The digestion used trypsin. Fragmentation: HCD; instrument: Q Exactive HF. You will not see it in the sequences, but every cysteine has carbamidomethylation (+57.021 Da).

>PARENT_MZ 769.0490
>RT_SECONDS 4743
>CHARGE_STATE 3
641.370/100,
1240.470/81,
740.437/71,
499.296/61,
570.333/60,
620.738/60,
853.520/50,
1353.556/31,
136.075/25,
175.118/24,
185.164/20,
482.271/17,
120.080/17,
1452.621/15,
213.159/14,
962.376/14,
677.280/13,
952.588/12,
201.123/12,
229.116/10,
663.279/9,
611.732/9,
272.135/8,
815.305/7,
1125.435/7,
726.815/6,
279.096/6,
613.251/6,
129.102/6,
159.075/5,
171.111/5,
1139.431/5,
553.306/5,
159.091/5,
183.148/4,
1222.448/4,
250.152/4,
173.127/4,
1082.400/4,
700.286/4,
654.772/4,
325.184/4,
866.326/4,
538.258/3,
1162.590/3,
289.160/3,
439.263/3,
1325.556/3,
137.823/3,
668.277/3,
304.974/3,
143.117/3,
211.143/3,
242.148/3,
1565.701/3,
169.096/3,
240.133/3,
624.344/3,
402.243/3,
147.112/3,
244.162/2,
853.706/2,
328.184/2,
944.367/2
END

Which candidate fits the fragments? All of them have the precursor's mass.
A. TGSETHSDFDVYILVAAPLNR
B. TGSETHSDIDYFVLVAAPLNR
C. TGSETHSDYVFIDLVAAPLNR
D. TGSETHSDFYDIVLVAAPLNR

The answer is TGSETHSDFYDIVLVAAPLNR, option D. The b and y ion matches total 17 for A, 19 for B, 16 for C and 23 for D.

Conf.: firm
Fragment annotation: 175.118 = y(1) | 289.160 = y(2) | 402.243 = y(3) | 499.296 = y(4) | 250.152 = y(4)++ | 570.333 = y(5) | 641.370 = y(6) | 740.437 = y(7) | 853.520 = y(8) | 952.588 = y(9) | 159.075 = b(2) | 613.251 = b(6) | 700.286 = b(7) | 815.305 = b(8) | 962.376 = b(9) | 1125.435 = b(10) | 1240.470 = b(11) | 620.738 = b(11)++ | 1353.556 = b(12) | 677.280 = b(12)++ | 1452.621 = b(13) | 726.815 = b(13)++ | 1565.701 = b(14) | 272.135 = y(2)-NH3 | 482.271 = y(4)-NH3 | 553.306 = y(5)-NH3 | 624.344 = y(6)-NH3 | 944.367 = b(9)-H2O | 1222.448 = b(11)-H2O | 611.732 = b(11)-H2O++ | 668.277 = b(12)-H2O++ | 1325.556 = a(12) | 143.117 = int(VA-CO) | 169.096 = int(AP) | 171.111 = int(VA) | 183.148 = int(PL-CO) | 185.164 = int(IV-CO) | 201.123 = int(DI-CO) | 211.143 = int(PL) | 213.159 = int(IV) | 229.116 = int(DI) | 240.133 = int(AAP) | 242.148 = int(VAA) | 279.096 = int(YD) | 325.184 = int(PLN) | 328.184 = int(DIV) | 120.080 = immonium F | 136.075 = immonium Y